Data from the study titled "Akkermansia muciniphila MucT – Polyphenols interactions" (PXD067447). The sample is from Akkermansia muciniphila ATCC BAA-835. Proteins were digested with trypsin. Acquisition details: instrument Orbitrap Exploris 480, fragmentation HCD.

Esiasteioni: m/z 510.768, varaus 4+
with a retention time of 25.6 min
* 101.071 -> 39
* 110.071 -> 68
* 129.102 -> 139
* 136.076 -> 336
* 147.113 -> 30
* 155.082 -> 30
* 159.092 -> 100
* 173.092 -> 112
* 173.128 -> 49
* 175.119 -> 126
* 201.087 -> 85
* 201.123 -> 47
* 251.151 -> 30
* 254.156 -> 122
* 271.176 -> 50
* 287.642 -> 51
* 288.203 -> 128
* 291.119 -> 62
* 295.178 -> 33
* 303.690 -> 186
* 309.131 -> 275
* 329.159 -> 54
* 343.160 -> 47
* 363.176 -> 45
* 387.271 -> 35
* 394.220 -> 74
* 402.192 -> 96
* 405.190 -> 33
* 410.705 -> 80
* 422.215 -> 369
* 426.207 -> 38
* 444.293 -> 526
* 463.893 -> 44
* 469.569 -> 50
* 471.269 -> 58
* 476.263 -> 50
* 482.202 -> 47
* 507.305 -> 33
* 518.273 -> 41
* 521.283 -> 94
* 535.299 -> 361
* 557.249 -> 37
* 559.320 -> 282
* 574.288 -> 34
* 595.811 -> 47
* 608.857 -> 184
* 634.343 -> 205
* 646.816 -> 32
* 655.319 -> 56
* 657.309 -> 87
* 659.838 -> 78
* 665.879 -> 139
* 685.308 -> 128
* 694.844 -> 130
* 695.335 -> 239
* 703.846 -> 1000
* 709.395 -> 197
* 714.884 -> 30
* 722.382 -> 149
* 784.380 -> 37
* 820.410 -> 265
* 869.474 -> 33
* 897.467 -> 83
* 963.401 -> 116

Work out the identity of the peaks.
703.846 [y12 2+], 444.293 [y4], 422.215 [b4], 535.299 [b5], 136.076 [imm. Y], 559.320 [y5], 309.131 [b3], 695.335 [y12-NH3 2+], 722.382 [y6], 694.844 [y12-H2O 2+], 288.203 [y2], 685.308 [internal PGRDMQ], 175.119 [y1], 521.283 [b10-H2O 2+], 659.838 [b12 2+], 394.220 [a4], 110.071 [imm. H], 291.119 [b3-H2O], 655.319 [y11 2+], 329.159 [internal GRD], 271.176 [y2-NH3], 469.569 [y12 3+], 595.811 [b11 2+], 518.273 [b5-NH3], 101.071 [imm. Q], 426.207 [internal PGRD], 557.249 [internal PGRDM], 387.271 [y3], 405.190 [b4-NH3], 507.305 [a5], 251.151 [internal HI], 155.082 [internal PG]

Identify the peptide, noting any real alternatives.
GNHIIVPGRDMQYDGVLR
Assignment confidence: confident

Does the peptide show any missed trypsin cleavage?
Yes: after R9 (1 in all).

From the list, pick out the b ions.
b3, b4, b5, b11 and b12.